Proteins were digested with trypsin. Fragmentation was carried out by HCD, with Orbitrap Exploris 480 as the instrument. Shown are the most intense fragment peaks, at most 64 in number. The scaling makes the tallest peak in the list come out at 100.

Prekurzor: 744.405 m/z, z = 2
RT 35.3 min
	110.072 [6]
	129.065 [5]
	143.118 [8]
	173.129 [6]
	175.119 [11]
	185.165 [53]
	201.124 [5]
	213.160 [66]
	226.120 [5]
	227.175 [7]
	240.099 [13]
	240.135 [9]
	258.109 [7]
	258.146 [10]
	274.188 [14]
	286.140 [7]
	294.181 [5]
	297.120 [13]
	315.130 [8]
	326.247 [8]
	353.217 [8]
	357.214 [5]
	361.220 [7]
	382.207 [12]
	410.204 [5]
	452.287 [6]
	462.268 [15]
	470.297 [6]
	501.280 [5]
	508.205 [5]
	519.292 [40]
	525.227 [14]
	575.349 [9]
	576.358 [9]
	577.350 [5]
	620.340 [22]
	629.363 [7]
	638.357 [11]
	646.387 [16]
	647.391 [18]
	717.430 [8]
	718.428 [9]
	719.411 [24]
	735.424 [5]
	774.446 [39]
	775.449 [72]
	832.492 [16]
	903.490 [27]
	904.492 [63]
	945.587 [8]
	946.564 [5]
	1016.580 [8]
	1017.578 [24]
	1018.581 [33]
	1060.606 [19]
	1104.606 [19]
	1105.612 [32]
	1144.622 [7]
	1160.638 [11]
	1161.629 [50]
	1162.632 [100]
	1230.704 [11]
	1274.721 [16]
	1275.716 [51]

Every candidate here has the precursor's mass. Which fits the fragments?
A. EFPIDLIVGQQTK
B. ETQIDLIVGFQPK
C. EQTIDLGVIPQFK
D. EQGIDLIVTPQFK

Which one? D, EQGIDLIVTPQFK. b and y ions with a match: 1 for A, 3 for B, 5 for C and 9 for D.

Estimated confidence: fairly high
Fragment matches:
- 240.099: b2-H2O
- 258.109: b2
- 294.181: y2
- 297.120: b3-H2O
- 315.130: b3
- 410.204: b4-H2O
- 501.280: y4-H2O
- 519.292: y4
- 525.227: b5-H2O
- 620.340: y5
- 719.411: y6
- 832.492: y7
- 1060.606: y9
- 1230.704: y11
Likely interfering peptide: VLLGSLEGAAITSVR (2+, m/z 743.44): y1 175.119, b2 213.160, y2 274.188, y3 361.220, y4 462.268, b5 470.297, y5 575.349, y6 646.387, y7 717.430, y8 774.446, y9 903.490, y10 1016.580